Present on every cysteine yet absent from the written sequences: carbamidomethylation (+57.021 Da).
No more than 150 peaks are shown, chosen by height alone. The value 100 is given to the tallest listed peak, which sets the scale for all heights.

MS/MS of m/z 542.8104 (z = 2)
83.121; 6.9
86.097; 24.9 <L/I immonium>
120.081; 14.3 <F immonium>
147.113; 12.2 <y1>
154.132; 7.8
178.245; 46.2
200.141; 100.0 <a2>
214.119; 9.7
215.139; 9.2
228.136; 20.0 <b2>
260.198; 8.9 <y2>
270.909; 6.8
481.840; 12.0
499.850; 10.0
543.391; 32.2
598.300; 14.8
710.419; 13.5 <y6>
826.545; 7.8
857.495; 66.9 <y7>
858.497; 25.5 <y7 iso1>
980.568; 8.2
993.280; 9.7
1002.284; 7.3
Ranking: {"NIFELHALK": "near certain"}
Modified residues: none; Elemental formula: C51H81N13O13; Calculated mass: 1083.6077 Da; Intensity explained: 60%; Order not shown by the fragments: N1-I2, E4-A7

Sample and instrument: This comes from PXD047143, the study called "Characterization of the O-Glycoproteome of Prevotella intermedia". Origin (species): Prevotella intermedia ATCC 25611 = DSM 20706. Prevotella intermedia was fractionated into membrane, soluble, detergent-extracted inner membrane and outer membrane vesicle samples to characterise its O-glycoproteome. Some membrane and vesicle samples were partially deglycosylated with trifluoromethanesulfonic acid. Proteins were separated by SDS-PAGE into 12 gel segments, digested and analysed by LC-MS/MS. Sample conditions: strain: ATCC 25611. Proteolytic enzyme: trypsin. Data were collected on Orbitrap Fusion Lumos.